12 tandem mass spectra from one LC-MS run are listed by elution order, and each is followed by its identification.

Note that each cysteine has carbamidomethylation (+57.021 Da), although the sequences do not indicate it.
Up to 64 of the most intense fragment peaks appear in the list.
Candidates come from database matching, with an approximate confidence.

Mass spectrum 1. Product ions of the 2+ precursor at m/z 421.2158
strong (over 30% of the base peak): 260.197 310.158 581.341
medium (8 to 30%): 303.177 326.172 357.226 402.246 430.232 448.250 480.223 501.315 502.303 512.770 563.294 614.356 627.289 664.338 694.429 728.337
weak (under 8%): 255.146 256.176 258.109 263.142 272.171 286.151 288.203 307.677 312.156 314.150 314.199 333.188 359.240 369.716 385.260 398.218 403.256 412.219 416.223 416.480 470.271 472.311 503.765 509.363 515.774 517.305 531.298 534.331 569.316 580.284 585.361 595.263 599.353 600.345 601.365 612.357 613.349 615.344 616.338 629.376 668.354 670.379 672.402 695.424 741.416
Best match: ITFM(+15.99)ASR 90%
Modified residues: oxidation on M4; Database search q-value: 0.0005; Organism: Myxococcus xanthus; Precursor neutral mass: 840.417 Da
Ions assigned:
ion	m/z
y5++	314.150
y3	333.188
y4-CH4SO	416.223
y4	480.223
y5-CH4SO	563.294
b5	580.284
y5	627.289
y6-CH4SO	664.338
y6	728.337

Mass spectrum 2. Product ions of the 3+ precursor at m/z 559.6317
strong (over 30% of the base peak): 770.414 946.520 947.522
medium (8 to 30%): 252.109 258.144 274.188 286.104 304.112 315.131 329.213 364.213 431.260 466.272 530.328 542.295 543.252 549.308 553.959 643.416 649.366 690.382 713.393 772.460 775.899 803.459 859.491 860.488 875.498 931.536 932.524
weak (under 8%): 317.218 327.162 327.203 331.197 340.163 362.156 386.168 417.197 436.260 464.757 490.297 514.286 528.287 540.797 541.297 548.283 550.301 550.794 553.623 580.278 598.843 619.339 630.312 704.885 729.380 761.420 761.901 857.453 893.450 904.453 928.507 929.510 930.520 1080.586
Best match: HNQTVPEVDRLNVR 99%
Modified residues: none; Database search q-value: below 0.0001; Precursor neutral mass: 1675.873 Da
Ions assigned:
ion	m/z
b2	252.109
y2	274.188
LNV internal	327.203
y5++	329.213
b3-H2O	362.156
y7++	436.260
y9-NH3++	540.797
y9++	549.308
prec-H2O+++	553.623
prec-NH3+++	553.959
b5	580.278
y10++	598.843
y11++	649.366
y12-NH3++	704.885
y12++	713.393
y13-H2O++	761.420
y13-NH3++	761.901
y13++	770.414
y9-NH3	1080.586
Further peaks fit a co-eluting peptide: AVSSELVNVAK (2+), giving b3 258.144, y3 317.218, y4 431.260, y5 530.328, y6 643.416, y7 772.460, y8 859.491, y9 946.520

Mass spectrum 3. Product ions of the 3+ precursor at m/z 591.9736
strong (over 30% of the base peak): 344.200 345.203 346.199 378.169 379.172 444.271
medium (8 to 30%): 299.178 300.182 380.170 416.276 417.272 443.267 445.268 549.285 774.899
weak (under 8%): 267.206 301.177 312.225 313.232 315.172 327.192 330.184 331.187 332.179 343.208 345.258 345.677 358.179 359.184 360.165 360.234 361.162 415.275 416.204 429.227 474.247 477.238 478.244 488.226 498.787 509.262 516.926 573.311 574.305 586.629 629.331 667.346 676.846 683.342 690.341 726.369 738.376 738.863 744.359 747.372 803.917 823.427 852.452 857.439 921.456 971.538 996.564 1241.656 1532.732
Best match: AGPPVQMHVLDGPDKGR 90%
Modified residues: none; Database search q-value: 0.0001; Organism: Myxococcus xanthus; Precursor neutral mass: 1772.899 Da
Ions assigned:
ion	m/z
y6++	315.172
y3-NH3	343.208
y3	360.234
y8++	429.227
y15+++	549.285
y6	629.331
y12++	676.846
y13++	726.369
y7	744.359
y14++	774.899
y15++	823.427
y8	857.439

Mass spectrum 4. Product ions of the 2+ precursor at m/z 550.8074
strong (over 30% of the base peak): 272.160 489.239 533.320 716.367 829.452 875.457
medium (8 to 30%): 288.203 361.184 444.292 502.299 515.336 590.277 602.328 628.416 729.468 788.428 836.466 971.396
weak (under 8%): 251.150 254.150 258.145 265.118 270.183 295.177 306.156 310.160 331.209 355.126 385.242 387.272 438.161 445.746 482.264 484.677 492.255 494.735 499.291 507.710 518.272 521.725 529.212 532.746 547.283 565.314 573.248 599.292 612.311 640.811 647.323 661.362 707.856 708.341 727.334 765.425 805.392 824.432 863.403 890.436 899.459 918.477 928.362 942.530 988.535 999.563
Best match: TGLINIQGER 99%
Modified residues: none; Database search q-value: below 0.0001; Precursor neutral mass: 1099.600 Da
Ions assigned:
ion	m/z
b3-H2O	254.150
b3	272.160
y3	361.184
b4	385.242
b5-NH3	482.264
y4	489.239
b5	499.291
y5	602.328
y6	716.367
y7	829.452
y8	942.530
y9	999.563

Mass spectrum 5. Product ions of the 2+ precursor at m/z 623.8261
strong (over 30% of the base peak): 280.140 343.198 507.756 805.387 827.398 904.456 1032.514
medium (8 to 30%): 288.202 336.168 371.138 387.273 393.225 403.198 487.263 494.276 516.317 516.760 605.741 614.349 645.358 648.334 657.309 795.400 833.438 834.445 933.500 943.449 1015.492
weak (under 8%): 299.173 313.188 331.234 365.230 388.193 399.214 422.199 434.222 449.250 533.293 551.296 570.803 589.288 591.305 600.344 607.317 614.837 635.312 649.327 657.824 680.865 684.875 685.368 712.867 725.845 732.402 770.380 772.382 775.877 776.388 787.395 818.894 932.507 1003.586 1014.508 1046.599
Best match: TLQVCEEVLR 99%
Modified residues: only the fixed ones; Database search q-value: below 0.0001; Precursor neutral mass: 1245.638 Da
Ions assigned:
ion	m/z
y2	288.202
b3	343.198
y3	387.273
y6++	403.198
y8-H2O++	507.756
y4	516.317
y8++	516.760
y5	645.358
y6	805.387
y7	904.456
y8-H2O	1014.508
y8-NH3	1015.492
y8	1032.514

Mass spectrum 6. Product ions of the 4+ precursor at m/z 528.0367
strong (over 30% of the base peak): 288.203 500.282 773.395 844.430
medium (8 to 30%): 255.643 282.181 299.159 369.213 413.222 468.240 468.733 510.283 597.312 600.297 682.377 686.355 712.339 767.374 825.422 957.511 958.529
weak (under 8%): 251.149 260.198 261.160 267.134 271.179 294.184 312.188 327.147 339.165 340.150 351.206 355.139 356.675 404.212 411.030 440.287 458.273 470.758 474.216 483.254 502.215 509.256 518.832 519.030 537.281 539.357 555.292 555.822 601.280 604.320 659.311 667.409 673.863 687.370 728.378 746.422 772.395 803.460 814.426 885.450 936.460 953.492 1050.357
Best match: QGWFVKPTLVQLDSPTHR 90%
Modified residues: none; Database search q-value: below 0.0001; Precursor neutral mass: 2108.118 Da
Ions assigned:
ion	m/z
y4++	255.643
y5++	299.159
b3-NH3	355.139
y6++	356.675
y7-H2O++	404.212
y3	413.222
KPTL internal	440.287
y8-H2O++	468.240
y8-NH3++	468.733
b4-NH3	502.215
y4	510.283
y5	597.312
b5-H2O	600.297
b5-NH3	601.280
y12-NH3++	673.863
y12++	682.377
y6	712.339
b6-H2O	728.378
y13++	746.422
y7	825.422
y8-NH3	936.460
y8	953.492

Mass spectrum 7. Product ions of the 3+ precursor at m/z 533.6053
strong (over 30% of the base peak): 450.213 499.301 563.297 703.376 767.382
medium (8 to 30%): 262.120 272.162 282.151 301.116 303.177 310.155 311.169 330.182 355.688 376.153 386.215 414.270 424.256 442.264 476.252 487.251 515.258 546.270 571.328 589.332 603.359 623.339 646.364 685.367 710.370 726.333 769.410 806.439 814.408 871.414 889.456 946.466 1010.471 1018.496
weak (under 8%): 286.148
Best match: LGTGLFGGEGFIM(+15.99)QR 99%
Modified residues: oxidation on M13; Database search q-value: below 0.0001; Precursor neutral mass: 1597.794 Da
Ions assigned:
ion	m/z
FGG internal	262.120
b3	272.162
y4++	282.151
y2-NH3	286.148
GGEG internal	301.116
y2	303.177
b4-H2O	311.169
y5++	355.688
y3-CH4SO	386.215
a5	414.270
b5-H2O	424.256
b5	442.264
y3	450.213
y4-CH4SO	499.301
y4-NH3	546.270
y4	563.297
b6-H2O	571.328
b6	589.332
b7	646.364
b8-H2O	685.367
b8	703.376
y5	710.370
y6	767.382
b9-H2O	814.408
b10-H2O	871.414
b10	889.456
y9	1010.471
b11-H2O	1018.496

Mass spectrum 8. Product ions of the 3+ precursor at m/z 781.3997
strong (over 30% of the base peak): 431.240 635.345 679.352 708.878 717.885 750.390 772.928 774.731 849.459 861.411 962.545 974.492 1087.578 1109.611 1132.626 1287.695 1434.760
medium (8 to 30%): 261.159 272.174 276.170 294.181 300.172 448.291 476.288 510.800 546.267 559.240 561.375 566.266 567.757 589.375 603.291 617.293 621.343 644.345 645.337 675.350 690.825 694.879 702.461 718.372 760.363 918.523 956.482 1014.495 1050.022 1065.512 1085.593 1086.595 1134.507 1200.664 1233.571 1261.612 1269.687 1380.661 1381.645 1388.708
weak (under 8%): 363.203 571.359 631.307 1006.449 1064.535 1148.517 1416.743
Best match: FKGNEVTDDQVFIVAINNYR 99%
Modified residues: none; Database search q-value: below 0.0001; Precursor neutral mass: 2341.177 Da
Ions assigned:
ion	m/z
b2	276.170
y4	566.266
b10++	567.757
b11++	617.293
b6	675.350
y5	679.352
b12++	690.825
y6	750.390
y7	849.459
y8	962.545
b9	1006.449
y9	1109.611
b10	1134.507
b11	1233.571
b12	1380.661
Further peaks fit a co-eluting peptide: KFSLILTDVDHFK (2+), giving y2 294.181, b3 363.203, y3 431.240, b4 476.288, y4 546.267, b5 589.375, y5 645.337, b6 702.461, y6 760.363, y7 861.411, y8 974.492, y9 1087.578, b10 1132.626, y10 1200.664, b11 1269.687, y11 1287.695, y12 1434.760

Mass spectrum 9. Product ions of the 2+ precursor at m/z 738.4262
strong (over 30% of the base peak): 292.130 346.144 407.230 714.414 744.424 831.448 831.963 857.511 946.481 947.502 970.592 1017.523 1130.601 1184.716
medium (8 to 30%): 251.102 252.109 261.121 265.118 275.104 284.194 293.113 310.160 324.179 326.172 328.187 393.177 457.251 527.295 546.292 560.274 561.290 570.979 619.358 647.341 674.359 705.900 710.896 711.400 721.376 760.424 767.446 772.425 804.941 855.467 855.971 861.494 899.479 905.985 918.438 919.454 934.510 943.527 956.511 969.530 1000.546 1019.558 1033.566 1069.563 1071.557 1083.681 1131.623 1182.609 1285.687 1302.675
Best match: YQTLLLGELAAGVK 90%
Modified residues: none; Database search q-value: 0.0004; Organism: Myxococcus xanthus; Precursor neutral mass: 1474.838 Da
Ions assigned:
ion	m/z
b2-NH3	275.104
b2	292.130
b3	393.177
b6-H2O	714.414
y8	744.424
b7-NH3	772.425
y9	857.511
y10	970.592
y11	1083.681
y12	1184.716
Further peaks fit a co-eluting peptide: MDVLADALTEELR (2+), giving b3 346.144, y4 546.292, y5 647.341, y6 760.424, y8 946.481, y9 1017.523, y10 1130.601

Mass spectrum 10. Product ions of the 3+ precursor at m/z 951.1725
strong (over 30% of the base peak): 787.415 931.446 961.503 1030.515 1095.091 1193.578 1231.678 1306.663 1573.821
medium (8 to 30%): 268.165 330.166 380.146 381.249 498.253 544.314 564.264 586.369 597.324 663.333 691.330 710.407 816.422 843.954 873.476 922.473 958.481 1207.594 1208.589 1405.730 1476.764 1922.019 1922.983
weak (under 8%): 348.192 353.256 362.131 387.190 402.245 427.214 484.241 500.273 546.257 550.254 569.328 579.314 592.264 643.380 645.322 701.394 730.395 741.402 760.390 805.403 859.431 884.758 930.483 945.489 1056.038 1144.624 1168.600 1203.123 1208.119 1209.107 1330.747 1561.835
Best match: AIYTDVPGIPYTTEVPLVGGLDYNKR 90%
Modified residues: none; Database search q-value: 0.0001; Organism: Myxococcus xanthus; Precursor neutral mass: 2850.496 Da
Ions assigned:
ion	m/z
PGI internal	268.165
TEV internal	330.166
b3	348.192
YTD-H2O internal	362.131
YTD internal	380.146
b5-H2O	546.257
b5	564.264
PYTTE internal	592.264
b6-H2O	645.322
b6	663.333
PYTTEV internal	691.330
y13++	730.395
b7	760.390
y8	922.473
b9	930.483
prec-NH3+++	945.489
y17++	961.503
y20++	1095.091
y21++	1144.624
y11	1231.678
y12	1330.747
y17	1922.019

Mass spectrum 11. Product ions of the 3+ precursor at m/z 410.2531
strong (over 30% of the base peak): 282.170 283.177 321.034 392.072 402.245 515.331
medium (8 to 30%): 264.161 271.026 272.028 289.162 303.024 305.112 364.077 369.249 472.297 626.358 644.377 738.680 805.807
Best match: MKLVLELLNR 99%
Modified residues: none; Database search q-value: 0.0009; Precursor neutral mass: 1227.737 Da
Ions assigned:
ion	m/z
y2	289.162
y3	402.245
b4	472.297
y4	515.331
y5-H2O	626.358
y5	644.377

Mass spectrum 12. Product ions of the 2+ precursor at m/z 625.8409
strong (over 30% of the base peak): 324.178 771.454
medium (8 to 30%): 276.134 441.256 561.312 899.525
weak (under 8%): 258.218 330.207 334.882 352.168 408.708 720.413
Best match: GFFQPLLAMAR 90%
Modified residues: none; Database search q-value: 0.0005; Organism: Myxococcus xanthus; Precursor neutral mass: 1249.667 Da
Ions assigned:
ion	m/z
FQ internal	276.134
b3	352.168
y5	561.312
y7	771.454
y8	899.525

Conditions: Species sampled: Myxococcus xanthus. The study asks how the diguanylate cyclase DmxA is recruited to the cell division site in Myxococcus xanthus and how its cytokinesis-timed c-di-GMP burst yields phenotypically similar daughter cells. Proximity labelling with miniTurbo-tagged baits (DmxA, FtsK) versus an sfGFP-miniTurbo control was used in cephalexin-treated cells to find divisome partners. Conditions of this sample: material: cells; treatment: biotin 100 µM and cephalexin 35 µg/ml; time: 4 h; medium: 1% CTT liquid medium; extract: streptavidin enrichment of biotinylated proteins, on-bead tryptic digest. Digestion protease: trypsin. The fragmentation method was HCD, and the measurements were made on Orbitrap Exploris 480.